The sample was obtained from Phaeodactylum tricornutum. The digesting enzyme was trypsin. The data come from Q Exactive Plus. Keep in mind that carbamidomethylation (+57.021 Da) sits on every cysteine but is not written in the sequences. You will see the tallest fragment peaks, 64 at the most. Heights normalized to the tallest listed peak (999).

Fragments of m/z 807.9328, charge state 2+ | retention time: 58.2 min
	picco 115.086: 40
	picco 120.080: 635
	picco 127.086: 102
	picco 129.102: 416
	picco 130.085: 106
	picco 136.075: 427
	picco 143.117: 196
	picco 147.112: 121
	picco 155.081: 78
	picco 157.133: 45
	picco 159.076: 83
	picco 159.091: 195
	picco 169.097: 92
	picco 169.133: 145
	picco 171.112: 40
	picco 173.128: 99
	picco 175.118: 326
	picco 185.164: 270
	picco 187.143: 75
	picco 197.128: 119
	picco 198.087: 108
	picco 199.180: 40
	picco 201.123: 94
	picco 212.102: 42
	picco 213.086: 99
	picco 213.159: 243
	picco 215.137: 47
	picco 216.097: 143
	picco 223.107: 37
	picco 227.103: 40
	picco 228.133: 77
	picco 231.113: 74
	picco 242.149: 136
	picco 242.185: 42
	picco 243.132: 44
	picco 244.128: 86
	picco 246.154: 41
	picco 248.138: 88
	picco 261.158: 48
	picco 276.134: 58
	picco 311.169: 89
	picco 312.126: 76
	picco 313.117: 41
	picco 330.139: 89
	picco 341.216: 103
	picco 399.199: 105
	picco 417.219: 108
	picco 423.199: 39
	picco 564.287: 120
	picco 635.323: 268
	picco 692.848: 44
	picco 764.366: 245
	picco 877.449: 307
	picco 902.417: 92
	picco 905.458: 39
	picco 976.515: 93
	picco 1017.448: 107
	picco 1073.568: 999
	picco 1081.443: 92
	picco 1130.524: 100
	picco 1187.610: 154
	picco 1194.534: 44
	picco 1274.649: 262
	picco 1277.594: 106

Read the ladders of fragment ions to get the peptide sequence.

The precursor, m/z 807.9328 with charge state 2+, has neutral mass 1613.851 Da.

y ions read from the C-terminal end; the starting point is water plus a proton (19.018):
y1 175.118: +156.100 = R
y2 246.154: +71.036 = A
y4 417.219: +171.065 = a gap (could be G + N, in either order)
y5 564.287: +147.068 = F
y6 635.323: +71.036 = A
y7 764.366: +129.043 = E
y8 877.449: +113.083 = L/I
y9 976.515: +99.066 = V
y10 1073.568: +97.053 = P
y11 1187.610: +114.042 = N
y12 1274.649: +87.039 = S
Last y -> MH+ (whole peptide): 340.21 = a gap of unknown composition

Start at 1.007 (a proton) and follow the b series from the N-terminus:
b2 213.159: +212.152 = a gap (could be L/I + V, in either order)
b3 341.216: +128.057 = Q

Putting the steps together: <212.152>QSNPVLEAF<171.065>AR. This is not a full sequence. L stands for leucine or isoleucine, which have the same mass.

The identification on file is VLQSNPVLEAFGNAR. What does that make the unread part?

212.152 Da is VL, whose residues add up to 212.152.
171.065 Da is GN, whose residues add up to 171.064.
Peptide mass: 1613.853 Da (calculated).

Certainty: very high, 99%
Annotated peaks: 120.080 [immonium F] | 169.133 [internal PV-CO] | 175.118 [y1] | 185.164 [a2] | 197.128 [internal PV] | 198.087 [internal QS-H2O] | 212.102 [internal NP] | 213.159 [b2] | 215.137 [internal LE-CO] | 216.097 [internal QS] | 242.149 [internal LQ] | 243.132 [internal LE] | 246.154 [y2] | 276.134 [internal AFG] | 311.169 [internal NPV] | 312.126 [internal QSN-H2O] | 330.139 [internal QSN] | 341.216 [b3] | 417.219 [y4] | 564.287 [y5] | 635.323 [y6] | 692.848 [y13-H2O^2] | 764.366 [y7] | 877.449 [y8] | 976.515 [y9] | 1073.568 [y10] | 1187.610 [y11] | 1274.649 [y12]